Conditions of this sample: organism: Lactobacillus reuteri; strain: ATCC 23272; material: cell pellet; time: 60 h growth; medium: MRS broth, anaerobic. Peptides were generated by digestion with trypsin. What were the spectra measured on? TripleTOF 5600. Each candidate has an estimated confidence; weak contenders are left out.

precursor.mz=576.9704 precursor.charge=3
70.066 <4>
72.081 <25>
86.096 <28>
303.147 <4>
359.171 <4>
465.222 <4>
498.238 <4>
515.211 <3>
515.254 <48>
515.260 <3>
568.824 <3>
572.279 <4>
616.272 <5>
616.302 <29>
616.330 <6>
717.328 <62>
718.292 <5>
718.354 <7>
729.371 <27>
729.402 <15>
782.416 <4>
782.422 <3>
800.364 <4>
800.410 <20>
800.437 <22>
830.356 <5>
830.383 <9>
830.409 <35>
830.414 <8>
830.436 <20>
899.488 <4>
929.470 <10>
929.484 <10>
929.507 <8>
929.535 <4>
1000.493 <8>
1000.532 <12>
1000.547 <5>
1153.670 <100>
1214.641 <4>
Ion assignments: 515.260 [y4], 616.302 [y5], 729.402 [y6], 800.437 [y7], 899.488 [y8], 717.328 [b6], 359.171 [b6++], 830.414 [b7], 929.484 [b8], 1000.532 [b9], 1214.641 [b11], 498.238 [y4-NH3], 782.416 [y7-H2O], 303.147 [b2-NH3], 70.066 [imm. P], 72.081 [imm. V], 86.096 [imm. L/I]
Ranked matches:
* YRPNADIVALTPNER: 0.90
Matched intensity: 41%; Backbone bonds with an ion: 6 of 14; From protein: Pyruvate kinase (Lreu_0751, A5VJJ1); Protein's organism: Limosilactobacillus reuteri; Observed mass: 1727.889 Da; Order taken from the database: Y1-D6, P12-R15